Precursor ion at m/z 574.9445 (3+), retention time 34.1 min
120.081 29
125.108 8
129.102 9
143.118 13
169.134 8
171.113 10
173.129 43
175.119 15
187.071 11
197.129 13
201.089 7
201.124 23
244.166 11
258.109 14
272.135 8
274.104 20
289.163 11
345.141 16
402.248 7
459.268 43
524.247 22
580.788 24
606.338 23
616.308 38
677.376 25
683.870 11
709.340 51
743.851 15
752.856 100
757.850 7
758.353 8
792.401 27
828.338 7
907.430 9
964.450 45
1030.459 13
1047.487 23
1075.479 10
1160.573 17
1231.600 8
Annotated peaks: immonium F at 120.081, int(GI-CO) at 143.118, int(GI) at 171.113, a2 at 173.129, y1 at 175.119, int(DA) at 187.071, b2 at 201.124, int(E(cam)A) at 258.109, y2-NH3 at 272.135, y2 at 289.163, y3 at 402.248, y4 at 459.268, y5 at 606.338, y6 at 677.376, y7 at 792.401, y8 at 907.430, y9 at 964.450
Possible peptides:
* LSGE(cam)ALMGDDAFGINR (unlikely, 35%)
* LSGEALM(cam)GDDAFGINR (unlikely, 20%)
* (cam)-LSGEALMGDDAFGINR (unlikely, 10%)
The site of the modification is ambiguous.
Observed mass: 1721.812 Da

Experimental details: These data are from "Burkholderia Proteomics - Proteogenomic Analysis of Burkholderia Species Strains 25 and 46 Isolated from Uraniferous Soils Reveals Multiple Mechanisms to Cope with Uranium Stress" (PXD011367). The material is from Burkholderia sp. H5.7(2011). Conditions of this sample: strain: SRS-46; genome: SAMN08567954; material: cells; treatment: untreated (no uranium); dose: 0 µM uranium; time: 1 day; medium: 4 M medium with 0.04% yeast extract. Proteins were proteolysed with trypsin. For these measurements the instrument was Q Exactive.